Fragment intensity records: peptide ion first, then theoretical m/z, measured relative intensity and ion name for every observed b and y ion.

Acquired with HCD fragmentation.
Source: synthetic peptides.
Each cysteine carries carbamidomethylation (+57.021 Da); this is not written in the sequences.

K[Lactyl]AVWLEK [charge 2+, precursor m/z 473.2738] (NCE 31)
147.113 66 y1
272.160 80 b2
276.155 45 y2
288.163 1 y4 2+
335.700 1 b5 2+
371.229 55 b3
389.239 36 y3
557.308 11 b4
575.319 60 y4
670.392 8 b5
674.387 100 y5
745.424 73 y6
799.435 3 b6

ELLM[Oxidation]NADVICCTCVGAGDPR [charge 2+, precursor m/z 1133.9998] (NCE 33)
175.119 13 y1
243.134 5 b2
272.172 100 y2
356.218 3 b3
503.253 1 b4
572.279 6 y6
671.347 1 y7
803.360 1 b7
1175.543 2 b10

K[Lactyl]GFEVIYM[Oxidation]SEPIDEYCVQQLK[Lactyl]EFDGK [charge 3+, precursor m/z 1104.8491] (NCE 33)
147.113 78 y1
204.134 83 y2
258.145 46 b2
319.161 56 y3
466.230 71 y4
595.272 70 y5
795.388 83 y6
908.472 100 y7
1164.589 81 y9
1263.658 46 y10
1272.582 60 b10